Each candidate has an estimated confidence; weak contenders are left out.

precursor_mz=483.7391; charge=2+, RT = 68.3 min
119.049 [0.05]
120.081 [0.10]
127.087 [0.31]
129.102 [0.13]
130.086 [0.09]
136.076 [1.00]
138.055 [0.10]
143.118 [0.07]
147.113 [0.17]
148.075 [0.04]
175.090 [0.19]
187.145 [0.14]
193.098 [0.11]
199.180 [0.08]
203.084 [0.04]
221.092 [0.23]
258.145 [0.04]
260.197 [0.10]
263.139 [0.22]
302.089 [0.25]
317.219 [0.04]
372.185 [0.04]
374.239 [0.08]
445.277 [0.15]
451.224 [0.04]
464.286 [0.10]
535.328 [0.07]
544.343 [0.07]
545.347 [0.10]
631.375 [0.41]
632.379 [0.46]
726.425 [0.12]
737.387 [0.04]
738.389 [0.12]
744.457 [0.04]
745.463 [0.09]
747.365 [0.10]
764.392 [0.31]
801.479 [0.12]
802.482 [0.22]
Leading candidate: AMNDAFGIK (confident)
Mass error: -0.4 ppm; Bond coverage: 6 of 8; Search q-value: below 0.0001; Measured neutral mass: 965.464 Da; Order not fixed by the main ion series: A1-M2, N3-D4
Assignments: 147.113 y1 +K | 260.197 y2 +I | 317.219 y3 +G | 464.286 y4 +F | 535.328 y5 +A | 764.392 y7 +ND | 203.084 b2 +AM | 129.102 y1-H2O | 130.086 y1-NH3 | 747.365 y7-NH3 | 175.090 a2 | 120.081 imm F
Probable co-eluting peptide: YGISVANLK, charge 2, m/z 482.77; its peaks: 221.092 b2 | 374.239 y3 | 445.277 y4 | 544.343 y5 | 631.375 y6 | 744.457 y7 | 801.479 y8

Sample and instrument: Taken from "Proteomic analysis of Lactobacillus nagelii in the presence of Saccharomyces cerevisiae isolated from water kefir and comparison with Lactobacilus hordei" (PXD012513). Sample conditions: organism: Liquorilactobacillus hordei; strain: TMW 1.1822; material: whole culture cells; treatment: none (single culture); time: 10 hour; medium: water kefir medium. For digestion, trypsin was used. The instrument in this experiment was Q Exactive HF; ions were fragmented by HCD.